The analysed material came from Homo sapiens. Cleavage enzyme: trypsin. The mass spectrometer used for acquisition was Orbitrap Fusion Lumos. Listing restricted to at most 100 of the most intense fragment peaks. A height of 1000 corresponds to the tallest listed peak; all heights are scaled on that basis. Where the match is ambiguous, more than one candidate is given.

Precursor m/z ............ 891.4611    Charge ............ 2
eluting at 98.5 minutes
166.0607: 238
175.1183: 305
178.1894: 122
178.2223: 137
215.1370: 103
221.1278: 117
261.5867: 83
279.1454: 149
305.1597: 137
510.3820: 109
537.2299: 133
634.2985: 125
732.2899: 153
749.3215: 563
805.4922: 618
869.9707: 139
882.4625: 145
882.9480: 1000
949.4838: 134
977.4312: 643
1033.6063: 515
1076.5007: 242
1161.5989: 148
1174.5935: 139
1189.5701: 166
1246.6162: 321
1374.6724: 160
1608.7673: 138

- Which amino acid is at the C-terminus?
  R (arginine).

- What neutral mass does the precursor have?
  Applying (m/z − 1.00728) × 2 yields 1780.908 Da.

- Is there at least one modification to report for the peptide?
  No, nothing to report.

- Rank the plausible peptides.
  1) RYGQEDIDVIGLTFR, probability 0.99

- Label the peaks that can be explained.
  y1 175.1183; internal LT 215.1370; y2-NH3 305.1597; b5 634.2985; b6-NH3 732.2899; b6 749.3215; y7 805.4922; precursor-H2O 2+ 882.4625; precursor-NH3 2+ 882.9480; b8 977.4312; y9 1033.6063; b9 1076.5007; b10 1189.5701; b11 1246.6162

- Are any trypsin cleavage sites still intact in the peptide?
  1 altogether: after R1.

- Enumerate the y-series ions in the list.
  y1, y7 and y9.